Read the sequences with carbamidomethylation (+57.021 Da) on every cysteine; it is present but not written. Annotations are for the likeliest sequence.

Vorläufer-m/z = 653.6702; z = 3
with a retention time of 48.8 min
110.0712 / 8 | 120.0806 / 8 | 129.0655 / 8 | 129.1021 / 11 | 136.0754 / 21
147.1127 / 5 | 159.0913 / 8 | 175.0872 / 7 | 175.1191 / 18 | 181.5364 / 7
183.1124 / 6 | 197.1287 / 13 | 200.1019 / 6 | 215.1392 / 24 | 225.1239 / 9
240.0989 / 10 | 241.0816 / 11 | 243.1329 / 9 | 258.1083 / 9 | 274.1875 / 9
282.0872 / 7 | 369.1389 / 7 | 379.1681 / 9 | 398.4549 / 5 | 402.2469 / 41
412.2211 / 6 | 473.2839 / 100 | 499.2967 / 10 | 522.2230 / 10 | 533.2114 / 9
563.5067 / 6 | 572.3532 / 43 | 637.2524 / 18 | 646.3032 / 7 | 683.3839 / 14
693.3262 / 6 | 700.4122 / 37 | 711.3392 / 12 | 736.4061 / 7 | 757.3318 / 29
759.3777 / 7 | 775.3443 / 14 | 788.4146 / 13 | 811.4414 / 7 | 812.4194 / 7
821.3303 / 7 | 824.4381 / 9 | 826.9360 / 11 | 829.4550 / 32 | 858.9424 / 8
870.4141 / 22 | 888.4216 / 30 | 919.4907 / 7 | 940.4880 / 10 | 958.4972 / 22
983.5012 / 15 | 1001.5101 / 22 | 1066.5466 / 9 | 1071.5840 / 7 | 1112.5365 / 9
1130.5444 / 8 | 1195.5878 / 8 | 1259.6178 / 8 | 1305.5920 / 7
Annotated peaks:
y1 +R: 175.1191
y2 +V: 274.1875
y4 +GA: 402.2469
y5 +A: 473.2839
y6 +V: 572.3532
y7 +Q: 700.4122
y8 +E: 829.4550
y9 +E: 958.4972
y10 +L: 1071.5840
y16 2+: 858.9424
b2 +EL: 243.1329
b7: 775.3443
b8 +L: 888.4216
b9 +L: 1001.5101
b10 +E: 1130.5444
y7-NH3: 683.3839
y8-H2O: 811.4414
y8-NH3: 812.4194
y9-H2O: 940.4880
y16-CH4SO 2+: 826.9360
b2-H2O: 225.1239
b7-CH4SO: 711.3392
b7-H2O: 757.3318
b7-H2O 2+: 379.1681
b8-H2O: 870.4141
b9-H2O: 983.5012
b10-H2O: 1112.5365
a2: 215.1392
internal AG: 129.0655
internal AGA: 200.1019
internal EQ-H2O: 240.0989
internal EQ: 258.1083
ID: ELGGRM[Oxidation]DLLEEQVAGAVR
ID confidence: firm
Modifications: oxidation on M6 | Calculated monoisotopic mass: 1957.9891 Da | Cleavages seen: 11 of 17 | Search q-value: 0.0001 | Protein match: EMILIN-1 (Emilin1, Q99K41) | Position in protein: 460-477 | Protein's organism: Mus musculus

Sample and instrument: The biological material was derived from Mus musculus. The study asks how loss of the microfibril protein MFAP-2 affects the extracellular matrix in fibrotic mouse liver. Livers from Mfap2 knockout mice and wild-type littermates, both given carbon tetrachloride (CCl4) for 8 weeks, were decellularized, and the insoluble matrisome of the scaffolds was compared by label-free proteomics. Conditions of this sample: material: liver extracellular matrix scaffold; genotype: wild type (Mfap2+/+ littermate); treatment: carbon tetrachloride (CCl4) injection; time: 8 weeks of CCl4; extract: decellularized insoluble matrix, in-solution digest. Proteolysis was carried out with trypsin. The spectra come from LTQ Orbitrap Elite, and fragmentation was by HCD.